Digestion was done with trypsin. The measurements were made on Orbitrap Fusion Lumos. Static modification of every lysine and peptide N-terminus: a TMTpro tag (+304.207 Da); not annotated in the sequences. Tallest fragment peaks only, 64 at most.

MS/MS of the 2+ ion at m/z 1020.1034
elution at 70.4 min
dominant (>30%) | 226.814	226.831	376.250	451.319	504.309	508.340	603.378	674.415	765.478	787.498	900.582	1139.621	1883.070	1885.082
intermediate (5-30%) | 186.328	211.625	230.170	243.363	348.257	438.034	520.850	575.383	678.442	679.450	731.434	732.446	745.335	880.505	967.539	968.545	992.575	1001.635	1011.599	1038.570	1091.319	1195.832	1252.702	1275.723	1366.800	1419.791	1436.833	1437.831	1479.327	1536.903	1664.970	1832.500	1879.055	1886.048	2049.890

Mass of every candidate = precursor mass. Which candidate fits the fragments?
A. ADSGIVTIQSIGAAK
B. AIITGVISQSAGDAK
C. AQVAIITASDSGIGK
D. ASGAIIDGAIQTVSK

C. Compare the matched b and y ions: 2 for A, 2 for B, 17 for C and 2 for D.

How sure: firm, 99%
Peak assignments: {"348.257": "a1", "376.250": "b1", "451.319": "y1", "504.309": "b2", "508.340": "y2", "575.383": "a3", "603.378": "b3", "674.415": "b4", "678.442": "y4", "765.478": "y5", "787.498": "b5", "880.505": "y6", "900.582": "b6", "967.539": "y7", "968.545": "y7 M+1", "1001.635": "b7", "1038.570": "y8", "1139.621": "y9", "1252.702": "y10", "1419.791": "y12-NH3", "1436.833": "y12", "1437.831": "y12 M+1"}